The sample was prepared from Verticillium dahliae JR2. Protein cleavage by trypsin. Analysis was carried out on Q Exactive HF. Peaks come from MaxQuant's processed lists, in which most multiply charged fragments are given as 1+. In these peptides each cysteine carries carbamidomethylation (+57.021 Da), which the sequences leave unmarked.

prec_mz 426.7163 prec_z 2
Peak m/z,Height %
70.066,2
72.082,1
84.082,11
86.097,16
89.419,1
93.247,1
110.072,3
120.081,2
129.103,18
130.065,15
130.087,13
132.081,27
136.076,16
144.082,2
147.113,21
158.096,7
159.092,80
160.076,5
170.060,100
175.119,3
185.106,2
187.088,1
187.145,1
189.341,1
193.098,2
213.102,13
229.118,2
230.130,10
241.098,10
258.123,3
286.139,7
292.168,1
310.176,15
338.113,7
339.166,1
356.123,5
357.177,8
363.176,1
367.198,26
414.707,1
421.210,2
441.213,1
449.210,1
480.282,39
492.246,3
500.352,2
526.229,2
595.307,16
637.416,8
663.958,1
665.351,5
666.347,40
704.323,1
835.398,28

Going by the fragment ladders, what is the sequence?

The neutral mass calculated from the precursor m/z 426.7163 and charge 2+ is 851.418 Da.

Starting from water plus a proton (19.018), the y series reads from the C-terminus:
y1 147.113: +128.095 = K
y2 310.176: +163.063 = Y
y3 367.198: +57.022 = G
y4 480.282: +113.084 = L/I
y5 595.307: +115.025 = D
y6 666.347: +71.040 = A
Going from the last y ion to the whole peptide (MH+): 186.08 = W

WADLGYK, calculated mass 851.418 Da, is the peptide that was matched. The steps do not tell L from I, so the letters chosen there are not shown by the ladders.

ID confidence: 0.99
Explained peaks: [(84.082, "Imm-K-NH3"), (86.097, "Imm-L/I"), (129.103, "y1-H2O"), (130.087, "y1-NH3"), (136.076, "Imm-Y"), (147.113, "y1"), (159.092, "Imm-W"), (229.118, "int DL"), (230.130, "a2"), (258.123, "b2"), (286.139, "int DLG"), (292.168, "y2-H2O"), (310.176, "y2"), (357.177, "int ADLG"), (367.198, "y3"), (480.282, "y4"), (595.307, "y5"), (666.347, "y6")]